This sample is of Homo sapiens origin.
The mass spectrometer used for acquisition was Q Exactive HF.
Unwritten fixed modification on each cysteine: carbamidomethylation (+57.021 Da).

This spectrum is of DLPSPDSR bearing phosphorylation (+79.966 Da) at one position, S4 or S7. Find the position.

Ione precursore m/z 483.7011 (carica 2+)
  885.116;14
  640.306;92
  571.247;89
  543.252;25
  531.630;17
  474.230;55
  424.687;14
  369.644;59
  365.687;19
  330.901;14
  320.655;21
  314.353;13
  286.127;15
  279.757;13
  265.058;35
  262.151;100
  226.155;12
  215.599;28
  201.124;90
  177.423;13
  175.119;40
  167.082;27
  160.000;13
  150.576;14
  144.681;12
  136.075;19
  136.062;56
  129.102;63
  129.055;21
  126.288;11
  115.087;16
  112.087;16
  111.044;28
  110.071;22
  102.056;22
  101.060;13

It sits on S4: DLPS[Phospho]PDSR. With the modification on S4 there is a fit to y2 at 262.151 and y4 at 474.230; with it on S7 there is not.

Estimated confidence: very high
What each peak is: y1 175.119, y2 262.151, y4 474.230, y6(2+) 369.644, y5-H3PO4 543.252, y6-H3PO4 640.306, y6-H3PO4(2+) 320.655, a2 201.124, internal PS[Phospho] 265.058, immonium R-NH3 112.087